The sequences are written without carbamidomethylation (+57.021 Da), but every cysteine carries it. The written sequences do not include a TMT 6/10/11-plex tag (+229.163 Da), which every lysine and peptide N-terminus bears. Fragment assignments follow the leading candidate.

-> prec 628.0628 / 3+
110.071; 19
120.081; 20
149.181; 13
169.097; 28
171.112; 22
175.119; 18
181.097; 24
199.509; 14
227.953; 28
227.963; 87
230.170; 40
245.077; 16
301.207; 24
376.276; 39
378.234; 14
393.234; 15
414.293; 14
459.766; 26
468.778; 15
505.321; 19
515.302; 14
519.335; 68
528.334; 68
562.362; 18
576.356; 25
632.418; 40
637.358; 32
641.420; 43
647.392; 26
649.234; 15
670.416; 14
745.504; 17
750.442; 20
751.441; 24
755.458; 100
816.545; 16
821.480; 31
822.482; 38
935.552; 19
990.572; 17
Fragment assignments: 376.276 [y1+ +K], 519.335 [y2+ +E[+14.0157]], 632.418 [y3+ +I], 745.504 [y4+ +L], 816.545 [y5+ +A], 301.207 [b1+ +A], 414.293 [b2+ +L], 528.334 [b3+ +N], 641.420 [b4+ +L], 755.458 [b5+ +N], 935.552 [b7-H2O+], 230.170 [intact tag]
Peptide: ALNLNPTLALIE[+14.0157]K 90%
PTMs: methylation on E12 | Observed mass: 1881.167 Da

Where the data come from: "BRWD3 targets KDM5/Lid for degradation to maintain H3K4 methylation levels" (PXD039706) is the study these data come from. The origin of the sample is Drosophila melanogaster. The sample: material: embryos; time: 18-24 h after egg laying; extract: anti-HA immunoprecipitation; mixed conditions: BRWD3-HA IP and Oregon-R control IP, 3 replicates each. The digest was prepared with trypsin. How were the spectra acquired? On Orbitrap Fusion, using HCD.